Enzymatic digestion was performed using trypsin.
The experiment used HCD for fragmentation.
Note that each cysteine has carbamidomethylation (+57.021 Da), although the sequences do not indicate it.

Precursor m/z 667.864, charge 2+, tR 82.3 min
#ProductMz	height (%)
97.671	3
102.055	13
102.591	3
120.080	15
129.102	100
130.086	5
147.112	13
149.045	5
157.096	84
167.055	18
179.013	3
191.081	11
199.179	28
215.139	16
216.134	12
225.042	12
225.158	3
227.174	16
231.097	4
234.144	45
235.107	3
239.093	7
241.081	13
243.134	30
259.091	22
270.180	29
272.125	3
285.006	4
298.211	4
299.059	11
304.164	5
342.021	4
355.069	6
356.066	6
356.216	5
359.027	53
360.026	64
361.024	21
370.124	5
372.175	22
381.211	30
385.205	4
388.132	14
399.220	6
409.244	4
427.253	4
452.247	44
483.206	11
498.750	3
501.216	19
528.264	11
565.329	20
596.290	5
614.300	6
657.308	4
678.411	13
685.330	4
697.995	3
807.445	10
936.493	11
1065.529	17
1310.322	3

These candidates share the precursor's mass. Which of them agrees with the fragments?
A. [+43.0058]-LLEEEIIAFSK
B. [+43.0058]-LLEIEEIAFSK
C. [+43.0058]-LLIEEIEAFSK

Choose A, [+43.0058]-LLEEEIIAFSK. Matches among the b and y ions: 13 for A, 10 for B and 7 for C.

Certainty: 99%
Identified fragments:
* 147.112 = y1
* 234.144 = y2
* 381.211 = y3
* 452.247 = y4
* 565.329 = y5
* 678.411 = y6
* 807.445 = y7
* 936.493 = y8
* 1065.529 = y9
* 157.096 = b1
* 270.180 = b2
* 399.220 = b3
* 528.264 = b4
* 657.308 = b5
* 130.086 = y1-NH3
* 216.134 = y2-H2O
* 129.102 = a1
* 199.179 = internal II-CO
* 215.139 = internal LE-CO
* 227.174 = internal II
* 231.097 = internal EE-CO
* 235.107 = internal FS
* 241.081 = internal EE-H2O
* 243.134 = internal LE
* 259.091 = internal EE
* 298.211 = internal IIA
* 356.216 = internal EII
* 370.124 = internal EEE-H2O
* 372.175 = internal LEE
* 388.132 = internal EEE
* 427.253 = internal EIIA
* 501.216 = internal LEEE
* 102.055 = immonium E
* 120.080 = immonium F